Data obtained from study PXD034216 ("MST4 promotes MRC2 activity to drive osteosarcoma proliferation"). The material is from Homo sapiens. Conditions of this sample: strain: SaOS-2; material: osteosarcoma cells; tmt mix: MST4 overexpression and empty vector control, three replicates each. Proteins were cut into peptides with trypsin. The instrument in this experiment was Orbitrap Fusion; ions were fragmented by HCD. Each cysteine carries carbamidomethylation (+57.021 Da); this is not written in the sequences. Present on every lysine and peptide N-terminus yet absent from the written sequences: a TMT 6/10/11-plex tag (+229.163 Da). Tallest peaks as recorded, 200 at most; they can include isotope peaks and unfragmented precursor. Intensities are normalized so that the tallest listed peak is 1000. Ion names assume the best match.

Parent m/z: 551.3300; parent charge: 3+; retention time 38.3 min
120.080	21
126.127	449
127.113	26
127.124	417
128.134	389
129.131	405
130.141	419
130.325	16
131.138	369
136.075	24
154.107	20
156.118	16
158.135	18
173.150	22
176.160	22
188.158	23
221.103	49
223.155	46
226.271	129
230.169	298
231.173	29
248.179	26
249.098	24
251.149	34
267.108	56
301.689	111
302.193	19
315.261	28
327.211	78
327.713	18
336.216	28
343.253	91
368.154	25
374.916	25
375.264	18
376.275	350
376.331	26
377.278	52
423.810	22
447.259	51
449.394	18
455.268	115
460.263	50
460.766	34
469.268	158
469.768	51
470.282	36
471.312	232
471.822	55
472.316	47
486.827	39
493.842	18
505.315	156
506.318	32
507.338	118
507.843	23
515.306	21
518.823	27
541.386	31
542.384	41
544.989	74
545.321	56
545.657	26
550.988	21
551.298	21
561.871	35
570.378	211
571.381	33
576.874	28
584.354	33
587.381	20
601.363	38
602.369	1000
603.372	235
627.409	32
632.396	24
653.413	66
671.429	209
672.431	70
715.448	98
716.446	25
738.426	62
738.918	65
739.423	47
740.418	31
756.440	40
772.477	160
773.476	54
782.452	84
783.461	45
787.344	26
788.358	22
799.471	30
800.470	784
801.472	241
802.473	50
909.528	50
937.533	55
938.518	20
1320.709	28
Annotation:
376.275,y1 +K
505.315,y2 +E
602.369,y3 +P
301.689,y3++
715.448,y4 +L
343.253,b1 +L
471.312,b2 +Q
570.378,b3 +V
671.429,b4 +T
800.470,b5 +E
937.533,b6 +H
469.268,b6++
584.354,y3-H2O
653.413,b4-H2O
782.452,b5-H2O
460.263,b6-H2O++
315.261,a1
542.384,a3
772.477,a5
909.528,a6
223.155,internal HL-CO
249.098,internal EH-H2O
251.149,internal HL
267.108,internal EH
368.154,internal TEH
230.169,intact tag
126.127,reporter ion
127.124,reporter ion
128.134,reporter ion
129.131,reporter ion
130.141,reporter ion
131.138,reporter ion
231.173,intact tag 13C
302.193,y3++ 13C
377.278,y1 13C
460.766,b6-H2O++ 13C
469.768,b6++ 13C
472.316,b2 13C
506.318,y2 13C
571.381,b3 13C
603.372,y3 13C
672.431,b4 13C
716.446,y4 13C
773.476,a5 13C
783.461,b5-H2O 13C
801.472,b5 13C
802.473,b5 13C2
Candidates:
  LQVTEHLPEK, secure
PTMs: only the fixed ones | Formula: C69[13C]8H128N16[15N]2O21 | Monoisotopic mass: 1650.9711 Da | Error: -1.7 ppm | Backbone bonds with an ion: 9 of 9 | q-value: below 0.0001 | Species: Homo sapiens